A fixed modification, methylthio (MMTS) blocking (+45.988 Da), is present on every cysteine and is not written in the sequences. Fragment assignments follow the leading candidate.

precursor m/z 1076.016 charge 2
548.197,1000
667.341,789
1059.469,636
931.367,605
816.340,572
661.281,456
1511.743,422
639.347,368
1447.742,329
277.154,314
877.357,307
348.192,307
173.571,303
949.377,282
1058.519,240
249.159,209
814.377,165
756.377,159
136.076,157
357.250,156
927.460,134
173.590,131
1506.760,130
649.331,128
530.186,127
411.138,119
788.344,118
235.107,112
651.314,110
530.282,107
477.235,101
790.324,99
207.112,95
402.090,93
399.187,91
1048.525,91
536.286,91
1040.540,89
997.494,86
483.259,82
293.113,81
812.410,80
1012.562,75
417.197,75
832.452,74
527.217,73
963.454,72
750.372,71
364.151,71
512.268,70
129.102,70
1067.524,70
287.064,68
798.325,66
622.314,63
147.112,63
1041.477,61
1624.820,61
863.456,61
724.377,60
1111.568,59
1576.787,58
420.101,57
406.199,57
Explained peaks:
147.112  y1
536.286  y4
651.314  y5
814.377  y6
927.460  y7
1040.540  y8
1511.743  y13
756.377  y13++
277.154  b2
348.192  b3
129.102  y1-H2O
1447.742  y13-CH4SO
724.377  y13-CH4SO++
1576.787  y14-CH4SO
249.159  a2
364.151  int AYE
527.217  int YAYE
136.076  imm. Y
Candidate: LYAYEPSDTALLYDNM(+15.99)KK
Conf.: confident, 98%
Modified residues: oxidation on M16
Elemental formula: C97H147N21O32S
Calculated monoisotopic mass: 2150.0242 Da
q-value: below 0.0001
Protein match: Anterior gradient protein 2 homolog (Agr2, O88312)
Residues: 149-166
Organism: Mus musculus
Residues whose order the peaks leave open: L1-Y2, Y4-E5, P6-A10, N15-K17

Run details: This sample is of Mus musculus origin. Cleaved with trypsin. Spectra were recorded on Orbitrap Fusion ETD using HCD fragmentation.